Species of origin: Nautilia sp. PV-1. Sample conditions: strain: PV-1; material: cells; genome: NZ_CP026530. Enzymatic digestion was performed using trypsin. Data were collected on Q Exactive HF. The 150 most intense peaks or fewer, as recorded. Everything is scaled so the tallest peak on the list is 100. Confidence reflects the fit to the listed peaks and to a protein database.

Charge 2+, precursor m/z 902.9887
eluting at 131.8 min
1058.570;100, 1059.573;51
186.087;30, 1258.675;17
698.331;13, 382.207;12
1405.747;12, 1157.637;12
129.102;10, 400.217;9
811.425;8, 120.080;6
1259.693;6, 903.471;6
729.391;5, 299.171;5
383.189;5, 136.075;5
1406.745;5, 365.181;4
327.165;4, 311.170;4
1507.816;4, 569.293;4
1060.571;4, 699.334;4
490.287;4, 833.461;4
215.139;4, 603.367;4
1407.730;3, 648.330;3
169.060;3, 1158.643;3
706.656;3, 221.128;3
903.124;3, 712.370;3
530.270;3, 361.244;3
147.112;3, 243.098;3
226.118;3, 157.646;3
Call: ANLTFTVPQTELELTK [99%]
Modified residues: none; Bonds covered: 11 of 15; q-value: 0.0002; Protein: Aspartokinase (NAMH_1214, B9LAF0); Neutral mass: 1803.963 Da; Order taken from the database: A1-N2, P8-Q9, T10-E11, L14-T15
Explained peaks: 1058.570 = y9, 1059.573 = y9 iso1, 186.087 = b2, 1258.675 = y11, 698.331 = internal-PQTELE, 382.207 = b4-H2O, 1405.747 = y12, 1157.637 = y10, 129.102 = y1-H2O, 400.217 = b4, 120.080 = imm. F, 729.391 = b7-H2O, 299.171 = b3, 383.189 = b4-NH3, 1406.745 = y12 iso1, 327.165 = internal-PQT, 569.293 = internal-PQTEL, 1060.571 = y9 iso2, 699.334 = internal-PQTELE iso1, 490.287 = y4, 833.461 = y7, 215.139 = internal-LT, 603.367 = y5, 648.330 = b6, 169.060 = b2-NH3, 1158.643 = y10 iso1, 361.244 = y3, 147.112 = y1, 226.118 = internal-PQ